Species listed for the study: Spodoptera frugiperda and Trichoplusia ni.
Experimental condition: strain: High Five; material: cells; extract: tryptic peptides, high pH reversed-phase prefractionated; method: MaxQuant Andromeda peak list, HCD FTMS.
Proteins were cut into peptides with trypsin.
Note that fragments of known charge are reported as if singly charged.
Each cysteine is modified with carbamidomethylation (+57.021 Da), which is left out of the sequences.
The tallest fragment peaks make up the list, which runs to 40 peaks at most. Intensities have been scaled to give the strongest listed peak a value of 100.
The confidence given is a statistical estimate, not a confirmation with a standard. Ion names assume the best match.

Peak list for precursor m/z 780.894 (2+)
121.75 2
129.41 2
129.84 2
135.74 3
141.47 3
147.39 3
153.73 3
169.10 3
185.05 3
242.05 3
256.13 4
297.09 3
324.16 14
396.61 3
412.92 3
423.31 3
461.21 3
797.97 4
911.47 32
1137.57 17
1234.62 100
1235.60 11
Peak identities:
911.47 → y8
1137.57 → y10 +PE
1234.62 → y11 +P
256.13 → b3 +ASP
169.10 → int PA
324.16 → int PPE
Assignment: ASPAPPEPGPPPQYR - 90%
PTMs: none
Calculated monoisotopic mass: 1559.7732 Da
Cleavages seen: 4 of 14
Order not fixed by the main ion series: A1-P3, P6-E7, P8-R15